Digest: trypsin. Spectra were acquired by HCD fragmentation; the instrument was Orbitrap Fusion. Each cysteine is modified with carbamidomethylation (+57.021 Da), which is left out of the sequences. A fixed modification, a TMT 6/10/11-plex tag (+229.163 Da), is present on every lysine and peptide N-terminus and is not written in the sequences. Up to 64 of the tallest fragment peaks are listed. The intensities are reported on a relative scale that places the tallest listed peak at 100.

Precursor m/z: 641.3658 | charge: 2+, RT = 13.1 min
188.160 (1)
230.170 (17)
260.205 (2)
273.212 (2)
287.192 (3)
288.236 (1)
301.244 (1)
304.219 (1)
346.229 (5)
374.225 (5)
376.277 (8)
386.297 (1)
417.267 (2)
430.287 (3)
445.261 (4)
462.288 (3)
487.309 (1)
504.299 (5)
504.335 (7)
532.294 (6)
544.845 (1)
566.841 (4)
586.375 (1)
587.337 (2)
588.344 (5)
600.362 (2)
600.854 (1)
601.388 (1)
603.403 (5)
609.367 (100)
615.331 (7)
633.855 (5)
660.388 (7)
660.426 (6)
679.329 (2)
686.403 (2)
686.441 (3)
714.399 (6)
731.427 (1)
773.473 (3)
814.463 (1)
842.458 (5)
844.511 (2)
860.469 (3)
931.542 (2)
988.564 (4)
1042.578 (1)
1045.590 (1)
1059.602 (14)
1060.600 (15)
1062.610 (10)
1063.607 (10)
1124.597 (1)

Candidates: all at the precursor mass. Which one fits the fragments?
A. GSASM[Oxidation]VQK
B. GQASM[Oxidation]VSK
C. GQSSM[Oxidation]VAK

A fits best. Matches (b and y ions) = 8 for A, 2 for B and 2 for C.

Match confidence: almost certain
What each peak is:
609.37	precursor-64(2+)
230.17	intact tag
376.28	y1
615.33	b5-64
504.34	y2
714.40	b6-64
532.29	b4
504.30	a4
842.46	b7-64
603.40	y3
346.23	a2
374.23	b2
445.26	b3
773.47	y5-64
686.44	y4-64
287.19	b1
417.27	a3
844.51	y6-64
931.54	y7-64
679.33	b5
586.38	y3-17
487.31	y2-17